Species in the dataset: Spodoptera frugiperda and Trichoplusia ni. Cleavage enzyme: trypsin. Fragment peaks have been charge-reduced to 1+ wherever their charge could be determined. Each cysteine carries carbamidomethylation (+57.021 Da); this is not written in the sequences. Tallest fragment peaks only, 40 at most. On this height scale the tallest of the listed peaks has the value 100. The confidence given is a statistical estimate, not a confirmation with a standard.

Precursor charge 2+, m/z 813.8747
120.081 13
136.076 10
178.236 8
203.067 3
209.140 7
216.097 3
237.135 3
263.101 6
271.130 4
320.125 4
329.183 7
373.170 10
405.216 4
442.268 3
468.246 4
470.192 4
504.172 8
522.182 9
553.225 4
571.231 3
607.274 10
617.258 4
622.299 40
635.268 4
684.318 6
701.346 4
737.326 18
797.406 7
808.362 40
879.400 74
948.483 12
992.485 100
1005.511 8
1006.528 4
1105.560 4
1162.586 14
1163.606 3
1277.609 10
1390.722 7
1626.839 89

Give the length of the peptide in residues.
The peptide is 16 residues long.

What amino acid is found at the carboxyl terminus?
R = arginine.

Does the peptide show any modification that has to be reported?
No, there is none to report.

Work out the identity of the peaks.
{"120.081": "imm F", "203.067": "b2", "263.101": "internal-DF", "320.125": "internal-FDG", "504.172": "b5-18", "522.182": "b5", "607.274": "a6", "617.258": "b6-18", "622.299": "y6", "635.268": "b6", "737.326": "y7", "808.362": "y8", "879.400": "y9", "992.485": "y10", "1105.560": "y11", "1162.586": "y12", "1277.609": "y13"}

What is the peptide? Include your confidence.
SDFDGILAADGTTMGR
How sure: almost certain, 99%
Not ruled out: none in contention

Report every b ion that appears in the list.
b2, b5 and b6.

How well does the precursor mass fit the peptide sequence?
From the calculated m/z, 813.8750, an error of -0.4 ppm follows.